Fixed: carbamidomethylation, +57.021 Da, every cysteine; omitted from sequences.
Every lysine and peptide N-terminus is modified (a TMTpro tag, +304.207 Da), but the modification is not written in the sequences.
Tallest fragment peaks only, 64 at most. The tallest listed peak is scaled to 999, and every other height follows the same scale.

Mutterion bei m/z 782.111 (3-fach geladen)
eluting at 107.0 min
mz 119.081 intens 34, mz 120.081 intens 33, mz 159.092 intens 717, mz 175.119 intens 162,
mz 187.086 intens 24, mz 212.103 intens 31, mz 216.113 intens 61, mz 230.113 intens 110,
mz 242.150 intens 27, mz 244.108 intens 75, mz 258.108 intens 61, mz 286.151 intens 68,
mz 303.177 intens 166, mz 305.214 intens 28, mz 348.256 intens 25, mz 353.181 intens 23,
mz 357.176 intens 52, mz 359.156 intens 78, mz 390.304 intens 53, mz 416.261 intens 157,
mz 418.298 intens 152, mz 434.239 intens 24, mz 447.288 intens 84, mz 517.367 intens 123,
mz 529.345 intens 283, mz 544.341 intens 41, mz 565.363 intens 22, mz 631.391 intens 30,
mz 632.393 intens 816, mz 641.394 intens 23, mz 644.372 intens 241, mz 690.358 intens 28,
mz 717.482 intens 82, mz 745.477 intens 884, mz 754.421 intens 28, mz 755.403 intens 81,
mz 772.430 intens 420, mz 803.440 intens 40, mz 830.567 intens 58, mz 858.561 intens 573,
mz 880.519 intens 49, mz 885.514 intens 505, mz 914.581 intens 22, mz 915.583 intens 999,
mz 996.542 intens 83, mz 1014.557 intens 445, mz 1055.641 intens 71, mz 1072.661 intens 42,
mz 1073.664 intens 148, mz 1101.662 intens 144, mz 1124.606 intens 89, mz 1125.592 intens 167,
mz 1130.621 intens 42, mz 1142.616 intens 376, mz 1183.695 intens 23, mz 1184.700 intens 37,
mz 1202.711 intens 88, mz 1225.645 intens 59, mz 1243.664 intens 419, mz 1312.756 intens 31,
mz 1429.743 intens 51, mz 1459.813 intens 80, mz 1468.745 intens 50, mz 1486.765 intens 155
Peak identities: 175.119 = y1; 303.177 = y2; 416.261 = y3; 529.345 = y4; 644.372 = y5; 772.430 = y6; 885.514 = y7; 1014.557 = y8; 1142.616 = y9; 1243.664 = y10; 1429.743 = y11; 1486.765 = y12; 418.298 = b1; 517.367 = b2; 632.393 = b3; 745.477 = b4; 858.561 = b5; 915.583 = b6; 1101.662 = b7; 1202.711 = b8; 1459.813 = b10; 286.151 = y2-NH3; 754.421 = y6-H2O; 755.403 = y6-NH3; 996.542 = y8-H2O; 1124.606 = y9-H2O; 1125.592 = y9-NH3; 1225.645 = y10-H2O; 1468.745 = y12-H2O; 1184.700 = b8-H2O; 1312.756 = b9-H2O; 390.304 = a1; 717.482 = a4; 830.567 = a5; 1073.664 = a7; 212.103 = int(TQ-H2O); 216.113 = int(GW-CO); 230.113 = int(TQ); 242.150 = int(LQ); 244.108 = int(GW); 258.108 = int(QE); 357.176 = int(LQD); 359.156 = int(TQE); 159.092 = imm(W); 305.214 = tag ion
First choice: LVDLLGWTQELQDLIQR (almost certain)
Modifications: only the fixed ones; Elemental formula: C100[13C]7H175N25[15N]2O31; Matched intensity: 93%; Bonds covered: 16 of 16; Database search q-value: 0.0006; Protein match: Sirtuin 3 (Sirt3, A0A8I5XWT5); Neutral mass: 2343.311 Da; Residues the ladder does not order: none

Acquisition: Derived from Rattus norvegicus. Enzyme: trypsin. Spectrometer: Q Exactive HF.